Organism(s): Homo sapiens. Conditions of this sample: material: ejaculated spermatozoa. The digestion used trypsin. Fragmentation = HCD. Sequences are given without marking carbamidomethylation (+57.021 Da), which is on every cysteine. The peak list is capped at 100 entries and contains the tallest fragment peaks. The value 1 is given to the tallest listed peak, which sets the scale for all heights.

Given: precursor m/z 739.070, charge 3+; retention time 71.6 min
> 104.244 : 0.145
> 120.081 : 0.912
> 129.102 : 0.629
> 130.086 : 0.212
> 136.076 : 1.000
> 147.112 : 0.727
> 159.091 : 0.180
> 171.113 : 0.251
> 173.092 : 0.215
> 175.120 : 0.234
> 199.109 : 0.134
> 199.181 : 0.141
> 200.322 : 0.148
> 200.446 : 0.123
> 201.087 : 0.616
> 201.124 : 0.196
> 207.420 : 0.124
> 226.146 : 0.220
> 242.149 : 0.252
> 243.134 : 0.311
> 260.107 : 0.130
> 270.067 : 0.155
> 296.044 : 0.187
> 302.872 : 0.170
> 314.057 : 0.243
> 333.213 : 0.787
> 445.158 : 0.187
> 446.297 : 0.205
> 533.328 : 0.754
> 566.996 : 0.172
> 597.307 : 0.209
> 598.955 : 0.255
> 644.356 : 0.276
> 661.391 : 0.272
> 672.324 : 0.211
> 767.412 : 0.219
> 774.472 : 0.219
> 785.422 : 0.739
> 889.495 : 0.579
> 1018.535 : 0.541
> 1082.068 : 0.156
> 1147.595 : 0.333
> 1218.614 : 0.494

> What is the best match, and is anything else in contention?
QMIEIIGLVAEEDLQSLSVK
Estimated confidence: 99%
Alternatives: none

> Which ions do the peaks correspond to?
y1 +K 147.11, y3 +SV 333.21, y4 +L 446.30, y5 +S 533.33, y6 +Q 661.39, y7 +L 774.47, y8 +D 889.50, y9 +E 1018.54, y10 +E 1147.60, y11 +A 1218.61, b2 +QM 260.11, b7 785.42, y1-H2O 129.10, y1-NH3 130.09, y6-NH3 644.36, b5-H2O 597.31, b7-H2O 767.41, internal-IG 171.11, internal-AE-CO 173.09, internal-AE 201.09, internal-SL 201.12, internal-LQ 242.15, internal-IE 243.13, internal-AEED 445.16

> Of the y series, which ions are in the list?
y1, y3, y4, y5, y6, y7, y8, y9, y10 and y11.

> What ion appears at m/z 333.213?
m/z 333.213, ion y3, the last 3 residues (SVK), charge 1+.